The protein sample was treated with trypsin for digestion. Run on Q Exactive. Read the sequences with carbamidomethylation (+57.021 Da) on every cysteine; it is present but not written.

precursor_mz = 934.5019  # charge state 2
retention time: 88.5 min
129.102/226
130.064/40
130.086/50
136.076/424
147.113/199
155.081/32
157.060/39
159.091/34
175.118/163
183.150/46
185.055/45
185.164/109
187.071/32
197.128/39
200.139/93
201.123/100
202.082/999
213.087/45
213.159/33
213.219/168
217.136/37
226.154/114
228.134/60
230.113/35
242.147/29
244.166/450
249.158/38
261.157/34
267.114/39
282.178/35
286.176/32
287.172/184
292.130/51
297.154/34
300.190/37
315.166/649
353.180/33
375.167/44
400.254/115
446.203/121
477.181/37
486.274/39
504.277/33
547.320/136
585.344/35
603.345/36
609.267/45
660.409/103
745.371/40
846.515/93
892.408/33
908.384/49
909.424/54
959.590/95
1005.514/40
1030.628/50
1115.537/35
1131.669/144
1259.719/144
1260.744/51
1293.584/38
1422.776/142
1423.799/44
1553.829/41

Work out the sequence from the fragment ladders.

Precursor neutral mass is 1866.989 Da (m/z 934.5019, charge state 2+).

y series from the C-terminal end, starting value H2O + H+ (19.018):
y1 147.113: +128.095 = K
y2 244.166: +97.053 = P
y ion 400.254: +156.088 = maybe R, or G + V; order not shown
y ion 547.320: +147.066 = F
y ion 660.409: +113.089 = L/I
y ion 846.515: +186.106 = maybe S + V; order not shown
y ion 959.590: +113.075 = L/I
y ion 1030.628: +71.038 = A
y ion 1131.669: +101.041 = T
y ion 1259.719: +128.050 = Q
y ion 1422.776: +163.057 = Y
y ion 1553.829: +131.053 = M
Delta (MH+ - last y): 314.17 = maybe K + W; order not shown

b ladder from the N-terminus, baseline proton = 1.007:
b2 202.082: +201.075 = maybe N + S; order not shown
b3 315.166: +113.084 = L/I
b4 446.203: +131.037 = M
b5 609.267: +163.064 = Y
b ion 909.424: +300.157 = a gap of unknown composition

From these steps alone: (201.075 Da)LMYQTAL(186.106 Da)LF(156.088 Da)PK. Read L as L or I.

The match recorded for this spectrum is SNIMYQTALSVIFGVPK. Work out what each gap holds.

201.075: SN, 201.075 by calculation
186.106: SV, 186.100 by calculation
156.088: GV, 156.090 by calculation
The peptide's calculated mass is 1866.991 Da.

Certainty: 99%
Annotation: {"y(1)-H2O": 129.102, "y(1)-NH3": 130.086, "immonium Y": 136.076, "y(1)": 147.113, "b(2)-NH3": 185.055, "internal VI-CO": 185.164, "internal VP": 197.128, "internal NI-CO": 200.139, "internal LS": 201.123, "b(2)": 202.082, "internal VI": 213.159, "y(2)-H2O": 226.154, "internal NI": 228.134, "internal QT": 230.113, "y(2)": 244.166, "internal IF": 261.157, "internal LSV-H2O": 282.178, "internal TAL": 286.176, "a(3)": 287.172, "internal YQ": 292.130, "b(3)-H2O": 297.154, "internal LSV": 300.190, "b(3)": 315.166, "y(4)": 400.254, "b(4)": 446.203, "y(5)": 547.320, "b(5)": 609.267, "y(6)": 660.409, "y(8)": 846.515, "b(8)": 909.424, "y(9)": 959.590, "y(10)": 1030.628, "y(11)": 1131.669, "y(12)": 1259.719, "y(13)": 1422.776, "y(14)": 1553.829}